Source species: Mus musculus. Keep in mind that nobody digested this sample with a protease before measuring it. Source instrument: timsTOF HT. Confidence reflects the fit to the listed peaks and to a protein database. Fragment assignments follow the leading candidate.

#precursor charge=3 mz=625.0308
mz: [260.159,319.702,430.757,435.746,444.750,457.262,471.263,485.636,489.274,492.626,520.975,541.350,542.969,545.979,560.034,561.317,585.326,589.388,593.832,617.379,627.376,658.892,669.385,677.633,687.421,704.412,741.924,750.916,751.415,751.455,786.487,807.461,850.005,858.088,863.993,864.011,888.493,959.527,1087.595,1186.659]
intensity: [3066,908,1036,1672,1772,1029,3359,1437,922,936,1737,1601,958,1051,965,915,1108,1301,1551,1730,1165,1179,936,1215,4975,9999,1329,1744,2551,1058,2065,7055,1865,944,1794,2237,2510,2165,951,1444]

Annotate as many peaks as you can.
ion	m/z
y2	260.159
y5	687.421
y6	786.487
b5	617.379
b6	704.412
b8	888.493
b8++	444.750
b9	959.527
b10	1087.595
b11	1186.659
b11++	593.832
b13++	750.916
b14++	807.461
b15++	864.011
b8-H2O++	435.746
b9-H2O++	471.263
b11-NH3++	585.326
b13-H2O++	741.924
KWLL internal	541.350
b13++ 13C	751.415

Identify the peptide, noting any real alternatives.
- LLRAYSPSAQVKWLLQ	99%

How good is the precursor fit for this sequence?
The error is +4.5 ppm, given a calculated m/z of 625.0280.